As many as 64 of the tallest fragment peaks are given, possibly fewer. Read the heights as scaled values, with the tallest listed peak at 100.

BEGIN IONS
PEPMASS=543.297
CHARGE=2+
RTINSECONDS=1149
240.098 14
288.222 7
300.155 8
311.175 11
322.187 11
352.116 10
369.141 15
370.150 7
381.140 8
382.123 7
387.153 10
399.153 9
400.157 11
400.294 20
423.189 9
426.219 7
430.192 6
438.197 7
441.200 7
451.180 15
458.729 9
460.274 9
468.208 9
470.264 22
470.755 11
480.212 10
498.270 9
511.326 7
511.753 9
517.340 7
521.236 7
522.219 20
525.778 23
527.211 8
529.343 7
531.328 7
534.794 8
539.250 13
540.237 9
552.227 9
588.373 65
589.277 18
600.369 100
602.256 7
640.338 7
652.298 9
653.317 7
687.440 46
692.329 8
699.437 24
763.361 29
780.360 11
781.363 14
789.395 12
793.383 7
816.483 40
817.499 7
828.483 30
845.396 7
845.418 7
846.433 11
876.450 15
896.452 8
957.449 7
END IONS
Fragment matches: {"240.098": "b2-H2O", "369.141": "b3-H2O", "387.153": "b3", "441.200": "internal EVT[Dehydrated]E", "468.208": "b4-H2O", "470.264": "y8-NH3²⁺", "517.340": "y4", "552.227": "b5-NH3", "600.369": "y5", "699.437": "y6", "793.383": "b7-H2O", "828.483": "y7"}
Proposed sequence: EQEVT[Dehydrated]ELKK
Certainty: more likely than not, 80%
Could also be: EQEVTE[Dehydrated]LKK - less likely, 5%
From protein: Myosin-14 (MYH14, Q7Z406)

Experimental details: Sampled organism(s): Homo sapiens. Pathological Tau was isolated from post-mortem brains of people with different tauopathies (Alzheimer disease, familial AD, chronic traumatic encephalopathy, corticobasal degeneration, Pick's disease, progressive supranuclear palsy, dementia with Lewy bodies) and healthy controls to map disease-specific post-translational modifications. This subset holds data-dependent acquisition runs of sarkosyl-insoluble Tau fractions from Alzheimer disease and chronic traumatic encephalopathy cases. Protein digestion was performed with trypsin. Measured on timsTOF Pro.